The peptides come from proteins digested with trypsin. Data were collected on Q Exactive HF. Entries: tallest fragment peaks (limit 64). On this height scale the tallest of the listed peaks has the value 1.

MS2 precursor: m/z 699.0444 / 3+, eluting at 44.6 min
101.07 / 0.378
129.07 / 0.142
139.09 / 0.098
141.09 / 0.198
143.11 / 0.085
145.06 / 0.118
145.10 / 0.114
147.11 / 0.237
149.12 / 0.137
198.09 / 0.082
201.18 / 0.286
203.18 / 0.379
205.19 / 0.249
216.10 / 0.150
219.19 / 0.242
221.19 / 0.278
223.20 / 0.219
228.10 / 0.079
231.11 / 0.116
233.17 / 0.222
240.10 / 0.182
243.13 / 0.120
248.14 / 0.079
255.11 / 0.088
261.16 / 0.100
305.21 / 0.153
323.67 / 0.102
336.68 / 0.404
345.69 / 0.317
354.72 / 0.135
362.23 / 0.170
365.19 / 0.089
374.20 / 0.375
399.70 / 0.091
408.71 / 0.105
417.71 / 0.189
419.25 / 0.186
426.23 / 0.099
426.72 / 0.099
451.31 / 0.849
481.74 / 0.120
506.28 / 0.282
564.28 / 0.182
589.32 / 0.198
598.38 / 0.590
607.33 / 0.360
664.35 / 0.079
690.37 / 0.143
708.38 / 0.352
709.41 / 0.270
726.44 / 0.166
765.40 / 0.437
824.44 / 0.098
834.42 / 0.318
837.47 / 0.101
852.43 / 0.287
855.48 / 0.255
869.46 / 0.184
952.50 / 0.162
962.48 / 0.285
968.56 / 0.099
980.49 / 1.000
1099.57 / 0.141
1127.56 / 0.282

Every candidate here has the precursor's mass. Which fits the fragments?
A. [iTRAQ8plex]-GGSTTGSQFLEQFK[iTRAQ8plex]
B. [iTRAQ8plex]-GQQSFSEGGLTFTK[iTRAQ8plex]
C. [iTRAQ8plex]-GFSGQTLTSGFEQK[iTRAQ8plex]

A, [iTRAQ8plex]-GGSTTGSQFLEQFK[iTRAQ8plex]. The b and y ion matches total 14 for A, 2 for B and 4 for C.

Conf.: very strong, 99%
Matched peaks: {"y1": 451.31, "y2": 598.38, "y3": 726.44, "y4": 855.48, "y5": 968.56, "b1": 362.23, "b2": 419.25, "b3": 506.28, "b4": 607.33, "b5": 708.38, "b6": 765.40, "b7": 852.43, "b8": 980.49, "b9": 1127.56, "y3-NH3": 709.41, "y4-H2O": 837.47, "b4-H2O": 589.32, "b5-H2O": 690.37, "b7-H2O": 834.42, "b8-H2O": 962.48, "a7": 824.44, "a8": 952.50, "a9": 1099.57, "int(GS)": 145.06, "int(SQ-H2O)": 198.09, "int(SQ)": 216.10, "int(FL-CO)": 233.17, "int(LE)": 243.13, "int(FL)": 261.16, "imm Q": 101.07}